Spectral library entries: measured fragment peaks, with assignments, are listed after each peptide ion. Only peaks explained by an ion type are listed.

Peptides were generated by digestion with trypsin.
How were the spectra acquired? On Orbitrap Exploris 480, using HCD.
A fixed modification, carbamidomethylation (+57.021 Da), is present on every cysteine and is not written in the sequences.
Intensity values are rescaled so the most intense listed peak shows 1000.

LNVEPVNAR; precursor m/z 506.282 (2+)
<pre>
102.055/61 (imm(E))
175.119/154 (y_1)
200.138/75 (a_2)
211.107/97 (b_2-NH3)
228.134/592 (b_2)
278.663/74 (y_5^2)
327.202/138 (b_3)
360.197/42 (y_3)
556.319/1000 (y_5)
667.349/65 (y_6-H2O)
685.362/431 (y_6)
784.430/412 (y_7)
898.461/122 (y_8)
</pre>
Confidence: almost certain, 99%

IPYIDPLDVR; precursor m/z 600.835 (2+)
<pre>
136.076/300 (imm(Y))
175.119/199 (y_1)
183.149/300 (a_2)
211.144/293 (b_2)
257.159/73 (y_2-NH3)
274.187/1000 (y_2)
374.207/286 (b_3)
489.233/279 (internal-PYID)
544.292/523 (y_9^2)
714.376/506 (y_6)
827.462/625 (y_7)
927.482/149 (b_8)
990.521/598 (y_8)
1087.581/225 (y_9)
</pre>
Confidence: almost certain, 99%

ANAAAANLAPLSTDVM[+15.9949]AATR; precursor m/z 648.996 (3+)
<pre>
104.053/280 (imm(M))
175.119/717 (y_1)
186.088/662 (b_2)
257.123/593 (b_3)
328.160/311 (b_4)
565.279/412 (y_5)
584.281/401 (b_7)
664.336/356 (y_6)
680.342/291 (b_8-NH3)
697.370/326 (b_8)
903.455/324 (y_9-CH4SO)
949.458/350 (y_9-H2O)
967.447/842 (y_9)
1177.592/1000 (y_11)
</pre>
Confidence: almost certain, 99%

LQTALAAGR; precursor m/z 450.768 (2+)
<pre>
101.071/153 (imm(Q))
158.093/143 (y_1-NH3)
175.119/922 (y_1)
225.124/134 (b_2-NH3)
232.141/106 (y_2)
242.150/301 (b_2)
303.179/119 (y_3)
374.215/219 (y_4)
558.327/289 (y_6)
659.382/1000 (y_7)
770.421/119 (y_8-NH3)
</pre>
Confidence: almost certain, 99%